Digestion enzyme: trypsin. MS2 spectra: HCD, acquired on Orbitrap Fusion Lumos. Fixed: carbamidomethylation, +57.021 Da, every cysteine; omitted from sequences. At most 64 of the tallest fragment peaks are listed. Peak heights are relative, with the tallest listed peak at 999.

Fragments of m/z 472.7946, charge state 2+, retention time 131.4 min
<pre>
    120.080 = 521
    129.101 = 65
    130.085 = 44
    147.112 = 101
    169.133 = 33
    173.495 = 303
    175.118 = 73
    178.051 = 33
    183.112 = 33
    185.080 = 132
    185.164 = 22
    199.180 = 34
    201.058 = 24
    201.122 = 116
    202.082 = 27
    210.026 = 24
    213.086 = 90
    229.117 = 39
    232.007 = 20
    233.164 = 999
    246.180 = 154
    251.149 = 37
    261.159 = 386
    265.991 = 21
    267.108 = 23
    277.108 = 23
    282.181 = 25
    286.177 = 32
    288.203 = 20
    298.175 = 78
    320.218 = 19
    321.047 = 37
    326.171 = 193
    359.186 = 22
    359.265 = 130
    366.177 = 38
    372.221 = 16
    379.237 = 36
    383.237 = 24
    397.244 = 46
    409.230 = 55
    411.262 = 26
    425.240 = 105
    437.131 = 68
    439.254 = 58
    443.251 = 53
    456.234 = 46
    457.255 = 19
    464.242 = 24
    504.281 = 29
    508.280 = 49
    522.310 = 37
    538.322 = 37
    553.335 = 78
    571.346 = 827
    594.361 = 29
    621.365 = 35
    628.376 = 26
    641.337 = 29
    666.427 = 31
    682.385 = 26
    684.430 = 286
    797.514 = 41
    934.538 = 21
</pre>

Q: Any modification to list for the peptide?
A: Nope.

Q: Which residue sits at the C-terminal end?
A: Lysine, symbol K.

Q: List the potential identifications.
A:
1. FIIPDIVK 0.99

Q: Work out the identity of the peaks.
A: immonium F = 120.08, y1-H2O = 129.10, y1-NH3 = 130.09, y1 = 147.11, internal-DI-CO = 201.12, internal-PD = 213.09, internal-DI = 229.12, a2 = 233.16, y2 = 246.18, b2 = 261.16, y5++ = 286.18, internal-IPD = 326.17, y3 = 359.27, internal-PDIV = 425.24, internal-IIPD = 439.25, y5-H2O = 553.34, y5 = 571.35, y6-H2O = 666.43, y6 = 684.43, y7 = 797.51

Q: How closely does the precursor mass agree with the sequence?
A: A theoretical m/z of 472.7944 puts the error at +0.4 ppm.